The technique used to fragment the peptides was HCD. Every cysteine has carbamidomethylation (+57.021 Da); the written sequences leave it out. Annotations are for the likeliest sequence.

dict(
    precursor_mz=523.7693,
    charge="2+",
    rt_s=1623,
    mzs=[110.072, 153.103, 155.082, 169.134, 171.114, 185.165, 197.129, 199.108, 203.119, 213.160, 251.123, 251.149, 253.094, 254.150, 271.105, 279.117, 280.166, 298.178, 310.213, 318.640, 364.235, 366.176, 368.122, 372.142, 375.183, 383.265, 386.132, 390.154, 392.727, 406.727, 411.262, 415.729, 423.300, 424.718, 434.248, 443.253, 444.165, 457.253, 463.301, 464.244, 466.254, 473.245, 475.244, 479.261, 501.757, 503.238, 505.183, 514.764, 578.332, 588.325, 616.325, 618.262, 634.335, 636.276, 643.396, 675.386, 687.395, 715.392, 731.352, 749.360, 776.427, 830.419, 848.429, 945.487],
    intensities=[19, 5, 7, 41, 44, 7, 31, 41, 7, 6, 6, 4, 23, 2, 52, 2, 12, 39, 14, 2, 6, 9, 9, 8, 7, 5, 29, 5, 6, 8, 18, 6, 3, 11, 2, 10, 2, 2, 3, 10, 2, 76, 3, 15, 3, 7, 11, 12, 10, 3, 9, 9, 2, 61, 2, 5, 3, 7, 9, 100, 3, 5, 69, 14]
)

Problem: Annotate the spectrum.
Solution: y2 (271.105), y3 (386.132), y5 (636.276), y5++ (318.640), y6 (749.360), y6++ (375.183), y7 (848.429), y7++ (424.718), y8 (945.487), y8++ (473.245), b2 (199.108), b3 (298.178), b4 (411.262), b7 (776.427), b8++ (457.253), y2-H2O (253.094), y3-H2O (368.122), y4-H2O (505.183), y5-H2O (618.262), y6-H2O (731.352), y6-H2O++ (366.176), y7-H2O (830.419), y8-H2O++ (464.244), b3-H2O (280.166), b6-H2O (643.396), a2 (171.114), a4 (383.265), p-H2O++ (514.764), internal PV-CO (169.134), internal VL-CO (185.165), internal PV (197.129), internal VL (213.160), internal LH (251.149), internal PVL (310.213), internal LLH (364.235), internal HDH (390.154), internal PVLL (423.300), internal VLLH (463.301), internal LLHD (479.261), internal LHDH (503.238), internal PVLLHD (675.386), Imm-H (110.072)

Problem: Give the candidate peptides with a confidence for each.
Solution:
1. TPVLLHDHD (firm)

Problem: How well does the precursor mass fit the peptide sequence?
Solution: The error is +4.6 ppm, given a calculated m/z of 523.7669.